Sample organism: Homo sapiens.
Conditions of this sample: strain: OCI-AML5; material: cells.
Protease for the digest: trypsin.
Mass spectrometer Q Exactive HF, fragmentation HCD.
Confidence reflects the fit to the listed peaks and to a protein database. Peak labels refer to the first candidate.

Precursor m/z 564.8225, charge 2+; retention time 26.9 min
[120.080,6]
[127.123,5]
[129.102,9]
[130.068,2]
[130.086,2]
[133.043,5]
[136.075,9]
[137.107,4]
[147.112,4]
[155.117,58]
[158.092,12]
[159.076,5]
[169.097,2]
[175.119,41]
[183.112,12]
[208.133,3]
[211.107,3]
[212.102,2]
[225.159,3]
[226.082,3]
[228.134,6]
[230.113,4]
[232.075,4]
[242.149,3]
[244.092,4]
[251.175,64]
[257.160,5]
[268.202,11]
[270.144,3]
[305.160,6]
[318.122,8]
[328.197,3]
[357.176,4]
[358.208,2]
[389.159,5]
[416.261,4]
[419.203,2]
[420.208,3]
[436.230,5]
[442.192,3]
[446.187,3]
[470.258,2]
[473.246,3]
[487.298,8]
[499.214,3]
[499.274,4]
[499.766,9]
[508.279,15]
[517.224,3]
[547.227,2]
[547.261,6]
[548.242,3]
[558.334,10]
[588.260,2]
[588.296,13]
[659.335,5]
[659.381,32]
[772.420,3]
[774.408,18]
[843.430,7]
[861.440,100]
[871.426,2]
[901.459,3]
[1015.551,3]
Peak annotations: -
Possible sequences: not identified
Precursor neutral mass: 1127.630 Da